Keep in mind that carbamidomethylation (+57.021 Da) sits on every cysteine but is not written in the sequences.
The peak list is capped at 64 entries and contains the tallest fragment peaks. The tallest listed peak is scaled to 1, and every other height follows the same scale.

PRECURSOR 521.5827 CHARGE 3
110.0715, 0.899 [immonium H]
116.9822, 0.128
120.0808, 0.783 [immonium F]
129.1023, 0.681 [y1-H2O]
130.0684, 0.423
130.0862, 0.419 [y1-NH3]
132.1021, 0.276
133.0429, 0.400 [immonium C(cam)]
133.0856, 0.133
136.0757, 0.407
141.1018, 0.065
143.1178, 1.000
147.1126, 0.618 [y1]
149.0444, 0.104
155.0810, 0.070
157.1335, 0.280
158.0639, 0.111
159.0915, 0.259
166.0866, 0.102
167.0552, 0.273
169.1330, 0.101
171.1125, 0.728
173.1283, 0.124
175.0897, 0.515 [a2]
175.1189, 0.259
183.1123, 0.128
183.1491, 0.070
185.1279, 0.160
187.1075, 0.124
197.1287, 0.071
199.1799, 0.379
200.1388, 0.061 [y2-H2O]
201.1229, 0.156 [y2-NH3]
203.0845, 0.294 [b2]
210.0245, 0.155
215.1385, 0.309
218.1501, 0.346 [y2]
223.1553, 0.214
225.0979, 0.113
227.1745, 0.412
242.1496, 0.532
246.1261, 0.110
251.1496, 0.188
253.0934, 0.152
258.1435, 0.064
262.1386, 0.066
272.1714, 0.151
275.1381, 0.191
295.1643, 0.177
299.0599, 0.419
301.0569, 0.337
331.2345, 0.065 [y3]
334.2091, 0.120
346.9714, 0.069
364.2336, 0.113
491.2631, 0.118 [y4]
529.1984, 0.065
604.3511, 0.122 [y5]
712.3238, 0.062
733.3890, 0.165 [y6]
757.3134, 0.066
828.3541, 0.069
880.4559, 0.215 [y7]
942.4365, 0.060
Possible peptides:
1) MAVEDHFELCLAK, 99%
Modifications: only the fixed ones | Formula: C68H107N17O21S2 | Monoisotopic mass: 1561.7269 Da | Explained intensity: 37% | Bonds covered: 8 of 12 | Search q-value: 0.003 | Taxon: Homo sapiens | Observed mass: 1561.726 Da | Cleavage: one end was not made by the enzyme | Order not fixed by the main ion series: M1-A2, V3-H6

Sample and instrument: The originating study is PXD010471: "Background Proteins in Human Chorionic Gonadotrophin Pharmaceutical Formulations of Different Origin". The sample was sourced from Homo sapiens. The protease used was trypsin. Spectra were acquired by HCD fragmentation; the instrument was Q Exactive.